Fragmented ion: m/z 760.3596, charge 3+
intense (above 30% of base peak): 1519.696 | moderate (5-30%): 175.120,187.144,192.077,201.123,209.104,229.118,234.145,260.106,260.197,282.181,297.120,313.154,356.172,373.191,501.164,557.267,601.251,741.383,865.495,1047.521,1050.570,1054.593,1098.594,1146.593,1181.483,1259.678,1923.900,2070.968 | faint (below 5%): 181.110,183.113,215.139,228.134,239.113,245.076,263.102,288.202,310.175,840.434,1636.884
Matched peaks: b(2) 209.104, y(19) 2070.968, b(3) 356.172, y(2) 234.145, y(10) 1098.594, b(6)-H2O 2+ 313.154, y(7) 741.383, b(11) 1181.483, y(5) 557.267, y(18) 1923.900, a(2) 181.110
Peptide candidates:
1. AHFSISNSAEDPFIAIHADSK + a sodium ion in place of a proton (+21.982 Da) (site open) - 40%
Measured neutral mass: 2278.057 Da

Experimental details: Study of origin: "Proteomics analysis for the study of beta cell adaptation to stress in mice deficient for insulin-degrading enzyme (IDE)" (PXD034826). The specimen is from Mus musculus. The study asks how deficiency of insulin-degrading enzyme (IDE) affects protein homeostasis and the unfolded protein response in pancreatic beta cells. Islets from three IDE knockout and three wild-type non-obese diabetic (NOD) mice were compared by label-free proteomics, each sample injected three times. The sample: strain: NOD; material: pancreatic islets. Protease: trypsin. Acquisition was done on timsTOF. The software merged each recognised isotope cluster into one peak at charge 1.